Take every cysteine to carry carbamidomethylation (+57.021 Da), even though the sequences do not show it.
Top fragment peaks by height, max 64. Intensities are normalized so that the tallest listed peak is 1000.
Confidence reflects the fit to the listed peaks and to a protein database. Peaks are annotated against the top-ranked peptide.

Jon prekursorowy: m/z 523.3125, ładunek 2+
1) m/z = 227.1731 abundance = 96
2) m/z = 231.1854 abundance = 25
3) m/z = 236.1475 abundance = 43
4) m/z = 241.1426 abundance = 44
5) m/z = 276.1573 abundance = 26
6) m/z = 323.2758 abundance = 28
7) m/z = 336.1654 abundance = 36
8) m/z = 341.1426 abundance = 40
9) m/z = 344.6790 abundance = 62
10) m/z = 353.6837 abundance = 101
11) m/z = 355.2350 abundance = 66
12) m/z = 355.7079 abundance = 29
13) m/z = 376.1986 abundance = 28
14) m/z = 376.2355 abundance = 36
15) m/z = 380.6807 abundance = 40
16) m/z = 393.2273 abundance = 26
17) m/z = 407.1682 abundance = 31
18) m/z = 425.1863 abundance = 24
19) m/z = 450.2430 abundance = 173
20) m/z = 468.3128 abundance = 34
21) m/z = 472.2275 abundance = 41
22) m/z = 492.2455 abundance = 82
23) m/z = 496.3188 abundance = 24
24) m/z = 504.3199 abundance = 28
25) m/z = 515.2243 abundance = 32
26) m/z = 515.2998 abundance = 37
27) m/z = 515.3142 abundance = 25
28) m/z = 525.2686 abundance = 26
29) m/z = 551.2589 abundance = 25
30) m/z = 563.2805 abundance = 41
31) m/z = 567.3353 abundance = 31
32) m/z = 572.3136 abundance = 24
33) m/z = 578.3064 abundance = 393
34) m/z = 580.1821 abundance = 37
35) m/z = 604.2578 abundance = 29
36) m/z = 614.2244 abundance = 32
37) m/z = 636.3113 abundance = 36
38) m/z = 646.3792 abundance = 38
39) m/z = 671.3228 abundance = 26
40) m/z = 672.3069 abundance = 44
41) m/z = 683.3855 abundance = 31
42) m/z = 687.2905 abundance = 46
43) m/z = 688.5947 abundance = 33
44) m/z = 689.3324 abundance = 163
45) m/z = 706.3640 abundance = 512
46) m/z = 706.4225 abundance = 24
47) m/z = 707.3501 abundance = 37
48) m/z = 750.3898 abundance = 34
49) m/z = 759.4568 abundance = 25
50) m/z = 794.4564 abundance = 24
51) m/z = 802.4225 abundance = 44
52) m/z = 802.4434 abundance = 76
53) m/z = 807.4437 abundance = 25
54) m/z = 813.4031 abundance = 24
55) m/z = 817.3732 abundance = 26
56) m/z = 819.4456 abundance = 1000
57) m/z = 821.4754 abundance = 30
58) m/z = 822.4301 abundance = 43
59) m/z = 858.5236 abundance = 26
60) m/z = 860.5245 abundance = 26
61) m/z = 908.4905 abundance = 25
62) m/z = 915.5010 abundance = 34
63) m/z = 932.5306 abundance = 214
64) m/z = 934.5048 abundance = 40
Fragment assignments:
- y3 +FAR, 393.2273
- y4 +G, 450.2430
- y5 +Q, 578.3064
- y6 +Q, 706.3640
- y6++, 353.6837
- y7 +L, 819.4456
- y8 +L, 932.5306
- b2 +IL, 227.1731
- b4 +LQ, 468.3128
- y3-NH3, 376.1986
- y6-NH3, 689.3324
- y7-NH3, 802.4225
- y8-NH3, 915.5010
- int. LLQ, 355.2350
Hits:
#1 ILLQQGFAR (99%)
Mods: none
Chemical formula: C48H80N14O12
Theoretical neutral mass: 1044.6080 Da
Precursor error: +2.3 ppm
Matched intensity: 63%
Bond coverage: 6 of 8
Source protein: UvrABC system protein A (SAMN05444388_105175, A0A1M7BNG6)
Position in protein: 178-186
Species: Flavobacterium johnsoniae
Measured neutral mass: 1044.610 Da

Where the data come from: Sampled organism(s): Flavobacterium johnsoniae. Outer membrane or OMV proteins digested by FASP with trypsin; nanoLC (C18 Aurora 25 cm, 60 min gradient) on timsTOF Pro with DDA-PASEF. The sample: medium: CYE medium. Protease for the digest: trypsin. What were the spectra measured on? timsTOF Pro.